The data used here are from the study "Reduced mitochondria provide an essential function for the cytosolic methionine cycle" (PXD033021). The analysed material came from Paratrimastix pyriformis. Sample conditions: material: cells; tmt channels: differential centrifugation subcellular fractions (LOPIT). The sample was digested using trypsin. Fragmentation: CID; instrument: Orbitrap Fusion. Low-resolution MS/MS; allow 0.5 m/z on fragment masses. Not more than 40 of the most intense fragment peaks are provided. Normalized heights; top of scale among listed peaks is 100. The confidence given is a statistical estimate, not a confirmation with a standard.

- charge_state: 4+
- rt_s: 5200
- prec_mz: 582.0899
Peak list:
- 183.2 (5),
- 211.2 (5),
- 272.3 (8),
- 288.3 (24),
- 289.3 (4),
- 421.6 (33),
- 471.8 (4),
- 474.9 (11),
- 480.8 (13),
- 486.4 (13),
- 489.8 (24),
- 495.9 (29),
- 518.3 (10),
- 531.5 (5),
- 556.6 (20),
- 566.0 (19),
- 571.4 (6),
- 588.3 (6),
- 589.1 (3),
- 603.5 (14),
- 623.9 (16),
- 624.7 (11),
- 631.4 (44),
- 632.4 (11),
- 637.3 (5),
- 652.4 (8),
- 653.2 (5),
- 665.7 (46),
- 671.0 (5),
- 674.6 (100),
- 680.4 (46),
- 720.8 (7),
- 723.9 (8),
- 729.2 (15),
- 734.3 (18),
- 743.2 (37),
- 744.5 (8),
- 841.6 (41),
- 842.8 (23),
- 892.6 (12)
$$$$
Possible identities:
#1 (+229.16)-K(+229.16)TMEINATHPIITELR (99%)
Chemical formula: C97[13C]8H179N25[15N]2O29S | Intensity explained: 74% | Backbone bonds with an ion: 8 of 15 | Protein match: Heat shock cognate protein 80 (PAPYR_10230, A0ABQ8UAM0) | Location: 609-624 | Protein's organism: Paratrimastix pyriformis
What each peak is:
y2 +LR: 288.3
y4 +TE: 518.3
y5 +I: 631.4
y6 +I: 744.5
y7 +P: 841.6
y7++: 421.6
y8++ +H: 489.8
b4++: 474.9
b6++ +IN: 588.3
b8++ +AT: 674.6
b9++ +H: 743.2
b9+++: 495.9
b11+++ +PI: 566.0
b12+++ +I: 603.5
b14+++ +TE: 680.4
y8-H2O++: 480.8
b8-H2O++: 665.7
b7++ or y11-H2O++: 623.9
y5 isotope: 632.4